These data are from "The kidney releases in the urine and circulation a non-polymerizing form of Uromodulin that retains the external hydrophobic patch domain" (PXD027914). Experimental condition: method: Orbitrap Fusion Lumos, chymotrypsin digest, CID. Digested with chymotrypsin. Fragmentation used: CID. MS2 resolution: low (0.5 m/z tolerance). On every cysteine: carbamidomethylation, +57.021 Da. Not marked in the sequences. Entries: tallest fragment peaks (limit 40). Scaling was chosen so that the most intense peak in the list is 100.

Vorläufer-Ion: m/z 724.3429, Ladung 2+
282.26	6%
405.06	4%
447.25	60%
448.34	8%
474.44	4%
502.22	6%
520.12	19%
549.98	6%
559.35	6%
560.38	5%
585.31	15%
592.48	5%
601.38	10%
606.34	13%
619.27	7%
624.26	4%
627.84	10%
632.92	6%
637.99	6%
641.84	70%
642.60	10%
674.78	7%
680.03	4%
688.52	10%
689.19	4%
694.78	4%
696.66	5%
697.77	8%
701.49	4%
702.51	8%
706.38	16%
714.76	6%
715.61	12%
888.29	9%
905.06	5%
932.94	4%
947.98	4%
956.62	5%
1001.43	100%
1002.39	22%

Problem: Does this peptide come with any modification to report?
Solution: Yes, as follows: oxidation on M3.

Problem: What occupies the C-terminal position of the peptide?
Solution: Phenylalanine (F).

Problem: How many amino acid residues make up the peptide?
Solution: Length: 13 residues.

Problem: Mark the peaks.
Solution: y4 = 447.25 | b8 = 888.29 | b9 +L = 1001.43 | b11++ +PL = 606.34 | b12++ +A = 641.84 | prec-H2O++ = 715.61 | y4 isotope = 448.34 | b9 isotope = 1002.39

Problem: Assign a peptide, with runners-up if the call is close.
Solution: SCM[+15.9949]VGHEALPLAF, 0.98

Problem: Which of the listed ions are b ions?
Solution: b8, b9, b11 and b12.

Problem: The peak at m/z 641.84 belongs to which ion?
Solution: For m/z 641.84, the assignment is b12++: the first 12 residues (SCMVGHEALPLA), charge 2+.